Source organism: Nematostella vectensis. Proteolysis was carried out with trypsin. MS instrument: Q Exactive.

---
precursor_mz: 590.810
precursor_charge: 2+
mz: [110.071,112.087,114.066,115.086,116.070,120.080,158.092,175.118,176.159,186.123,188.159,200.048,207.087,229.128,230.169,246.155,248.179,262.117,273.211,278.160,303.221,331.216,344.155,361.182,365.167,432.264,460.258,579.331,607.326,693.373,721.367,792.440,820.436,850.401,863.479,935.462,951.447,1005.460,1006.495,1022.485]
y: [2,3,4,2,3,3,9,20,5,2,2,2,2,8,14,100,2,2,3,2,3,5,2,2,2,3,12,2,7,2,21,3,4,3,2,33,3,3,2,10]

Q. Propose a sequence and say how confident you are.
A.
  [TMT6plex]-TEFNVDAR [99%]

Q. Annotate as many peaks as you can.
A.
175.12	y1
246.16	y2
361.18	y3
850.40	y7
331.22	b1
460.26	b2
607.33	b3
721.37	b4
820.44	b5
935.46	b6
1006.50	b7
158.09	y1-NH3
229.13	y2-NH3
344.16	y3-NH3
303.22	a1
432.26	a2
579.33	a3
693.37	a4
792.44	a5
262.12	internal-FN
112.09	R-NH3 immonium
120.08	F immonium
230.17	tag ion

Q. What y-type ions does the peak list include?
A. y1, y2, y3 and y7.

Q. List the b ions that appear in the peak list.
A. b1, b2, b3, b4, b5, b6 and b7.

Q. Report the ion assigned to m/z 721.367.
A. What appears at m/z 721.367 is b4, namely the first 4 residues (TEFN), charge 1+.